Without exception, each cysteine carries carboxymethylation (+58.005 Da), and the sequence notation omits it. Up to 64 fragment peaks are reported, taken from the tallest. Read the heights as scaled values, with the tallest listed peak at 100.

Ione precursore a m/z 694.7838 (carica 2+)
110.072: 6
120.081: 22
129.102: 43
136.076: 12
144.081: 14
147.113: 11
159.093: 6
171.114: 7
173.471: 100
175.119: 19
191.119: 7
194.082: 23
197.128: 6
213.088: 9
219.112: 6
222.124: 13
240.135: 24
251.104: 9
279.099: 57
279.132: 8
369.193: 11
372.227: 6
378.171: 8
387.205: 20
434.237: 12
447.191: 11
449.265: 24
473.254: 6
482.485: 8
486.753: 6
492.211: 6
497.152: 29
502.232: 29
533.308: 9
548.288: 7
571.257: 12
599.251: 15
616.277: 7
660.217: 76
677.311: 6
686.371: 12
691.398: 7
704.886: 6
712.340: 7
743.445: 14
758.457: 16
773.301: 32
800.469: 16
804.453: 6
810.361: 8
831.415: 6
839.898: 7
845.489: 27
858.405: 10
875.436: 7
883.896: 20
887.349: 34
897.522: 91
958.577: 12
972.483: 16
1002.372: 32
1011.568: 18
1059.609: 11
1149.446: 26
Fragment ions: 175.119 -> y1, 497.152 -> y3, 660.217 -> y4, 773.301 -> y5, 887.349 -> y6, 1002.372 -> y7, 1149.446 -> y8, 240.135 -> b2, 387.205 -> b3, 502.232 -> b4, 616.277 -> b5, 222.124 -> b2-H2O, 369.193 -> b3-H2O, 599.251 -> b5-NH3, 712.340 -> b6-NH3, 120.081 -> immonium F, 136.076 -> immonium Y
Leading candidate: [Gln->pyro-Glu]-QKFDNLYCCR
Assignment confidence: 0.99
Mods: cyclisation to pyroglutamate on the N-terminus; Theoretical neutral mass: 1387.5537 Da; Matched intensity: 35%; Bonds covered: 7 of 9; Residues whose order the peaks leave open: Q1-K2

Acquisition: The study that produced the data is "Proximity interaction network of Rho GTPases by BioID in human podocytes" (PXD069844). The specimen is from Homo sapiens. Sample details: material: immortalized podocytes, streptavidin pulldown; treatment: BioID bait Rac1; genotype: wild type. Cleavage enzyme: trypsin. The experiment used Orbitrap Fusion as its mass spectrometer.